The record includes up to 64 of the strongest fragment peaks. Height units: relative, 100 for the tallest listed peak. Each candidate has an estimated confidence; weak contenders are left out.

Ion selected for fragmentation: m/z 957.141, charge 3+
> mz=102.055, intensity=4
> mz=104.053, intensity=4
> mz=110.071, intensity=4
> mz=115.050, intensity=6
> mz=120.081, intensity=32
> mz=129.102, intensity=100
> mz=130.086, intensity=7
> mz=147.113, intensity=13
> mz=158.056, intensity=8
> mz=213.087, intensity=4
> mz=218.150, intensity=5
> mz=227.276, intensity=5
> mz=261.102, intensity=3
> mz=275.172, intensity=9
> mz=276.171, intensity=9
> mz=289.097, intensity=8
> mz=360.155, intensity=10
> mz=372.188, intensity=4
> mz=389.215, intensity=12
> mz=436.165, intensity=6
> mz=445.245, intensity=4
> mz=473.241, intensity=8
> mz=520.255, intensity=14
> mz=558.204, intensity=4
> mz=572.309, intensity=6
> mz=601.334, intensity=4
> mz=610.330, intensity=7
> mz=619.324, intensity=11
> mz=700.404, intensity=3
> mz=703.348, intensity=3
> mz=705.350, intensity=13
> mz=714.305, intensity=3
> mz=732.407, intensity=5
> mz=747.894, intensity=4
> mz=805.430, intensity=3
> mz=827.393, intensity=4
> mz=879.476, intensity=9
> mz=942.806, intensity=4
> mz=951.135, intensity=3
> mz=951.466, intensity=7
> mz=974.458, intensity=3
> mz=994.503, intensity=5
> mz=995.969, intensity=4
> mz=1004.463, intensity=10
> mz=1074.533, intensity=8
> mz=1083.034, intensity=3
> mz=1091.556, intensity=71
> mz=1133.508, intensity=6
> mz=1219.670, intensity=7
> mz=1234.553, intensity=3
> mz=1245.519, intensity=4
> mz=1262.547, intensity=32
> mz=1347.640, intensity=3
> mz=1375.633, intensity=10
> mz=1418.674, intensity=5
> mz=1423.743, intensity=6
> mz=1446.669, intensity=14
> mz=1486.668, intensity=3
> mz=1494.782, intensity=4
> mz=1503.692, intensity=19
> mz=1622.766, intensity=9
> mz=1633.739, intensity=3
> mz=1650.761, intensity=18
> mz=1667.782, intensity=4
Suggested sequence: [Carbamyl]-NMFIRPSDEELAGFKPDFIVMNGAK
Chance of being right: 0.90
Modified residues: carbamylation on the N-terminus | Elemental formula: C128H197N33O38S2 | Cleavages seen: 21 of 24 | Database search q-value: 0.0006 | Precursor neutral mass: 2868.401 Da
Fragment ions:
ion	m/z
y1-H2O	129.102
y10	1091.556
imm(F)	120.081
b10	1262.547
b13	1503.692
b14	1650.761
y5	520.255
b12	1446.669
b5	705.350
y1	147.113
y4	389.215
y6	619.324
b11	1375.633
b8	1004.463
int PDF	360.155
int FK	276.171
a14	1622.766
y3	275.172
y8	879.476
b1	158.056
int PDFI	473.241
y10-NH3	1074.533
b2	289.097
y1-NH3	130.086
y11 2+	610.330
precursor-NH3 3+	951.466
b3	436.165
int PDFIV	572.309
b9	1133.508
y13	1423.743
a12	1418.674
y2	218.150
y9	994.503
y7	732.407
int PD	213.087
imm(M)	104.053
b17 2+	995.969
y4-NH3	372.188
imm(E)	102.055
y14	1494.782
b10-NH3	1245.519
int PSDEE	558.204
y14 2+	747.894
precursor-H2O 3+	951.135
y20 2+	1083.034
a2	261.102
b14-NH3	1633.739
a10	1234.553
int PDFIVM	703.348
a11	1347.640
b13-NH3	1486.668

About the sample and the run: Proteins were subjected to digestion with trypsin. Fragmentation used: HCD.